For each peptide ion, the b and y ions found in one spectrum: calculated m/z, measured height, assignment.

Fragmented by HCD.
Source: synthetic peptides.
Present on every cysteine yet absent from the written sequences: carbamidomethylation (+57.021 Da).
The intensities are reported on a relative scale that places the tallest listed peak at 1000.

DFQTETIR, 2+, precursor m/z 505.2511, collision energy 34
[
175.1190 | 264 = y1+
263.1026 | 197 = b2+
288.2030 | 104 = y2+
310.1741 | 4 = y5++
374.2034 | 5 = y6++
389.2507 | 308 = y3+
391.1612 | 37 = b3+
492.2089 | 6 = b4+
518.2933 | 330 = y4+
619.3409 | 1000 = y5+
747.3995 | 707 = y6+
]

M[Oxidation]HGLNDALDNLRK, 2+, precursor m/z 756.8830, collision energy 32
[
147.1128 | 167 = y1+
285.1016 | 633 = b2+
342.1230 | 343 = b3+
530.3409 | 419 = y4+
569.2501 | 147 = b5+
645.3679 | 122 = y5+
683.3653 | 385 = y12++
758.4519 | 128 = y6+
829.4890 | 312 = y7+
944.5160 | 201 = y8+
983.4251 | 159 = b9+
1058.5588 | 404 = y9+
1228.6644 | 1000 = y11+
]

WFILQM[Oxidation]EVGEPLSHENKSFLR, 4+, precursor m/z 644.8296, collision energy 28
[
175.1190 | 21 = y1+
288.2030 | 3 = y2+
334.1550 | 178 = b2+
382.7243 | 9 = y6++
435.2714 | 7 = y3+
443.2421 | 159 = y11+++
447.2391 | 121 = b3+
447.2456 | 121 = y7++
505.2634 | 19 = y13+++
515.7751 | 22 = y8++
522.3035 | 26 = y4+
538.2863 | 36 = y14+++
559.2911 | 74 = y9++
560.3231 | 63 = b4+
615.8331 | 30 = y10++
630.3123 | 45 = y16+++
650.3984 | 6 = y5+
664.3595 | 751 = y11++
672.9984 | 51 = y17+++
688.3817 | 81 = b5+
710.6931 | 47 = y18+++
728.8808 | 56 = y12++
748.3878 | 88 = y19+++
757.3915 | 1000 = y13++
764.4413 | 15 = y6+
797.4106 | 29 = y20+++
806.9257 | 230 = y14++
835.4171 | 46 = b6+
871.4470 | 104 = y15++
893.4839 | 19 = y7+
944.9647 | 50 = y16++
964.4597 | 109 = b7+
1008.9940 | 10 = y17++
1030.5428 | 14 = y8+
1063.5281 | 11 = b8+
1065.5360 | 9 = y18++
1117.5748 | 17 = y9+
1120.5496 | 9 = b9+
1327.7117 | 9 = y11+
]

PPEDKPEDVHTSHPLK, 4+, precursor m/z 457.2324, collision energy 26
[
147.1128 | 376 = y1+
195.1128 | 15 = b2+
247.6579 | 20 = y4++
260.1969 | 61 = y2+
324.1554 | 15 = b3+
341.6978 | 125 = y6++
357.2496 | 352 = y3+
382.1805 | 91 = b10+++
410.2272 | 82 = y7++
415.8631 | 45 = b11+++
420.5508 | 121 = y11+++
439.1823 | 119 = b4+
454.7034 | 333 = b8++
459.7614 | 392 = y8++
490.5600 | 202 = b13+++
494.3085 | 71 = y4+
504.2376 | 70 = b9++
522.9109 | 58 = b14+++
560.6057 | 76 = b15+++
567.2773 | 168 = b5+
572.7671 | 236 = b10++
576.9565 | 1000 = y15+++
581.3406 | 90 = y5+
623.2910 | 20 = b11++
630.3226 | 177 = y11++
666.8069 | 93 = b12++
682.3882 | 201 = y6+
694.3701 | 18 = y12++
735.3364 | 224 = b13++
751.8835 | 66 = y13++
793.3727 | 23 = b7+
816.4048 | 57 = y14++
819.4471 | 38 = y7+
908.3996 | 43 = b8+
]

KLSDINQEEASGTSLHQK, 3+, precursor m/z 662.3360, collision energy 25
[
147.1128 | 91 = y1+
242.1863 | 133 = b2+
275.1714 | 253 = y2+
279.1683 | 11 = b5++
306.6768 | 44 = y5++
329.2183 | 55 = b3+
336.1898 | 77 = b6++
357.2007 | 90 = y6++
385.7114 | 182 = y7++
400.2191 | 168 = b7++
412.2303 | 219 = y3+
429.2274 | 437 = y8++
444.2453 | 165 = b4+
464.7404 | 621 = b8++
464.7460 | 621 = y9++
525.3143 | 93 = y4+
529.2617 | 593 = b9++
529.2673 | 593 = y10++
557.3293 | 301 = b5+
564.7802 | 294 = b10++
593.7886 | 85 = y11++
608.2962 | 145 = b11++
612.3464 | 296 = y5+
636.8069 | 29 = b12++
657.8179 | 55 = y12++
671.3723 | 217 = b6+
687.3308 | 67 = b13++
713.3940 | 257 = y6+
714.8393 | 168 = y13++
730.8468 | 14 = b14++
770.4155 | 794 = y7+
799.4308 | 363 = b7+
828.8948 | 88 = y15++
855.9183 | 301 = b16++
857.4476 | 989 = y8+
872.4108 | 662 = y16++
919.9476 | 248 = b17++
928.4734 | 1000 = b8+
928.4847 | 1000 = y9+
928.9529 | 551 = y17++
1057.5160 | 646 = b9+
1057.5272 | 646 = y10+
1128.5531 | 201 = b10+
1186.5698 | 90 = y11+
1215.5852 | 62 = b11+
1272.6067 | 32 = b12+
1428.6714 | 15 = y13+
1573.7704 | 23 = b15+
]

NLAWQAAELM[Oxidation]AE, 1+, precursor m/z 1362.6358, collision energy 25
[
228.1343 | 136 = b2+
299.1714 | 336 = b3+
366.1329 | 234 = y3+
479.2170 | 149 = y4+
485.2507 | 286 = b4+
608.2596 | 82 = y5+
613.3093 | 323 = b5+
679.2967 | 221 = y6+
684.3464 | 720 = b6+
750.3339 | 388 = y7+
755.3835 | 554 = b7+
878.3924 | 264 = y8+
884.4261 | 1000 = b8+
997.5101 | 815 = b9+
1064.4717 | 323 = y9+
1135.5088 | 90 = y10+
1144.5455 | 595 = b10+
1215.5826 | 352 = b11+
]

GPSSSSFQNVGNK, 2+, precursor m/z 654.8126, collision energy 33
[
147.1128 | 241 = y1+
155.0815 | 949 = b2+
242.1135 | 605 = b3+
261.1557 | 212 = y2+
318.1772 | 1000 = y3+
329.1456 | 171 = b4+
416.1776 | 53 = b5+
417.2456 | 399 = y4+
531.2885 | 488 = y5+
626.3018 | 287 = y12++
659.3471 | 299 = y6+
806.4155 | 590 = y7+
892.3795 | 71 = b9+
893.4476 | 878 = y8+
980.4796 | 941 = y9+
991.4479 | 115 = b10+
1067.5116 | 853 = y10+
1154.5437 | 939 = y11+
]

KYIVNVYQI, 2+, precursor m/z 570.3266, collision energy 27
[
132.1019 | 248 = y1+
260.1605 | 212 = y2+
292.1656 | 26 = b2+
309.6841 | 14 = b5++
359.2183 | 43 = b6++
405.2496 | 101 = b3+
423.2238 | 79 = y3+
440.7500 | 38 = b7++
504.3181 | 143 = b4+
504.7793 | 10 = b8++
522.2922 | 7 = y4+
618.3610 | 222 = b5+
636.3351 | 13 = y5+
717.4294 | 1000 = b6+
880.4927 | 500 = b7+
1008.5513 | 265 = b8+
]

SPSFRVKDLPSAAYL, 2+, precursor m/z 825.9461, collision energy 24
[
185.0921 | 37 = b2+
272.1241 | 13 = b3+
295.1652 | 80 = y2+
437.2395 | 11 = y4+
515.7877 | 13 = b9++
564.3140 | 26 = b10++
575.2936 | 33 = b5+
607.8300 | 54 = b11++
621.3243 | 246 = y6+
643.3486 | 231 = b12++
674.3621 | 41 = b6+
678.8671 | 807 = b13++
733.9037 | 33 = y13++
734.4083 | 165 = y7+
760.3988 | 1000 = b14++
782.4301 | 21 = y14++
802.4570 | 74 = b7+
849.4352 | 9 = y8+
917.4839 | 224 = b8+
977.5302 | 12 = y9+
1030.5680 | 273 = b9+
1127.6207 | 19 = b10+
1214.6528 | 22 = b11+
1285.6899 | 32 = b12+
1356.7271 | 63 = b13+
]

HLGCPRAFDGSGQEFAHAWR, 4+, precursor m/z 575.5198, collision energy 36
[
175.1190 | 490 = y1+
251.1503 | 851 = b2+
285.1508 | 460 = y4++
320.6693 | 170 = y5++
361.1983 | 272 = y2+
394.2036 | 161 = y6++
396.7003 | 94 = b7++
432.2354 | 718 = y3+
527.7480 | 219 = b9++
556.2587 | 237 = b10++
569.2943 | 1000 = y4+
599.7747 | 231 = b11++
623.2916 | 134 = y11++
628.2855 | 345 = b12++
640.3314 | 848 = y5+
692.3148 | 521 = b13++
756.8361 | 325 = b14++
787.3998 | 666 = y6+
830.3702 | 86 = b15++
916.4348 | 518 = y16++
916.4424 | 518 = y7+
1111.5101 | 73 = b10+
1245.5759 | 85 = y11+
]

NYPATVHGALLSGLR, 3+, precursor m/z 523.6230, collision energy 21
[
175.1190 | 2 = y1+
273.1739 | 3 = y5++
278.1135 | 123 = b2+
345.2245 | 5 = y3+
375.1663 | 5 = b3+
432.2565 | 15 = y4+
462.2747 | 5 = y9++
511.8089 | 6 = y10++
545.3406 | 9 = y5+
562.3328 | 15 = y11++
597.8513 | 36 = y12++
646.3777 | 1000 = y13++
658.4246 | 5 = y6+
727.9094 | 12 = y14++
786.4832 | 11 = y8+
923.5421 | 10 = y9+
]

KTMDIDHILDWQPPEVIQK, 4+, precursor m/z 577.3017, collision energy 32
[
147.1128 | 51 = y1+
181.0988 | 9 = b3++
230.1499 | 26 = b2+
244.1656 | 4 = y4++
275.1714 | 72 = y2+
357.2133 | 102 = y6++
361.1904 | 10 = b3+
388.2554 | 87 = y3+
405.7396 | 722 = y7++
421.1973 | 146 = b7++
456.8921 | 46 = b11+++
476.2173 | 51 = b4+
477.7393 | 147 = b8++
487.3239 | 98 = y4+
499.5782 | 5 = b12+++
534.2813 | 131 = b9++
589.3014 | 35 = b5+
591.7948 | 803 = b10++
607.2943 | 9 = b15+++
616.3665 | 80 = y5+
684.8345 | 227 = b11++
704.3284 | 66 = b6+
713.4192 | 582 = y6+
748.8638 | 109 = b12++
810.4720 | 1000 = y7+
841.3873 | 133 = b7+
954.4713 | 91 = b8+
1067.5554 | 50 = b9+
1182.5823 | 103 = b10+
1368.6616 | 37 = b11+
1496.7202 | 7 = b12+
]